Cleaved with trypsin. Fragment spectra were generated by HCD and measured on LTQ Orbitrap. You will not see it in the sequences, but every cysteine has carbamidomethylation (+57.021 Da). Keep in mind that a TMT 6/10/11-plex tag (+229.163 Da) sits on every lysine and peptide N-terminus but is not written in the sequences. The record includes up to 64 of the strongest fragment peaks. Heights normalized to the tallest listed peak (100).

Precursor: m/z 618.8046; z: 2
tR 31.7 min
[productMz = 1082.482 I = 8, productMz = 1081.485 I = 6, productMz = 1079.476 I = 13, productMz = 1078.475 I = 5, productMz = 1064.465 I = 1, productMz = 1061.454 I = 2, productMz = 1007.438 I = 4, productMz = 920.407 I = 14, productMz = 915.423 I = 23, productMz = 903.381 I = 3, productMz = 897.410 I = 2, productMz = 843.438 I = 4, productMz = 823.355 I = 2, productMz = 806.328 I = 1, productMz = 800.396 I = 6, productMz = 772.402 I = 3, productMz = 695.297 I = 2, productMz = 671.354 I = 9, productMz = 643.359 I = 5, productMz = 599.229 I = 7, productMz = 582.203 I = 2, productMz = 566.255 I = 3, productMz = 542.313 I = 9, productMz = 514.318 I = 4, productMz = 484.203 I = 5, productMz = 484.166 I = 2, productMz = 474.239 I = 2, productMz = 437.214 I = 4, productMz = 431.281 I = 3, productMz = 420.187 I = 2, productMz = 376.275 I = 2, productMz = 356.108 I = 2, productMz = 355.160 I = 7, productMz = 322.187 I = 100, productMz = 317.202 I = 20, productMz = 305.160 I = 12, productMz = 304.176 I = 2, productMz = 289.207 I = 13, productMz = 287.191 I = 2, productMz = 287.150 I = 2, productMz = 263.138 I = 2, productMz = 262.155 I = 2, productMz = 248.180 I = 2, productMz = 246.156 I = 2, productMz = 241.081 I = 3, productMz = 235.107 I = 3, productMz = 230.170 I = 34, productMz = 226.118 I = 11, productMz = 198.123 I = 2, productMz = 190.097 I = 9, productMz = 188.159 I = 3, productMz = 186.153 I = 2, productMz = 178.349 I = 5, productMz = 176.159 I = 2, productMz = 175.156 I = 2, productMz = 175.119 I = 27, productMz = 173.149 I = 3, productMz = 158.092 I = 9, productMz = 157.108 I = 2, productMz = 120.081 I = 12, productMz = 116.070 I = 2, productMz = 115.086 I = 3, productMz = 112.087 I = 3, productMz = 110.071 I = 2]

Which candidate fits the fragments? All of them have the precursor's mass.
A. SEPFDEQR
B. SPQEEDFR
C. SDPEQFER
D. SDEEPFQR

Option B: SPQEEDFR.

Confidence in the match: 0.99
Interpreted peaks:
  112.087 immonium R-NH3
  120.081 immonium F
  157.108 y(1)-H2O
  158.092 y(1)-NH3
  175.119 y(1)
  198.123 PQ-CO internal
  226.118 PQ internal
  230.170 intact tag
  289.207 a(1)
  304.176 y(2)-H2O
  305.160 y(2)-NH3
  317.202 b(1)
  322.187 y(2)
  355.160 PQE internal
  420.187 y(3)-NH3
  437.214 y(3)
  484.203 PQEE internal
  514.318 a(3)
  542.313 b(3)
  566.255 y(4)
  599.229 PQEED internal
  643.359 a(4)
  671.354 b(4)
  695.297 y(5)
  772.402 a(5)
  800.396 b(5)
  806.328 y(6)-NH3
  823.355 y(6)
  897.410 b(6)-H2O
  903.381 y(7)-NH3
  915.423 b(6)
  920.407 y(7)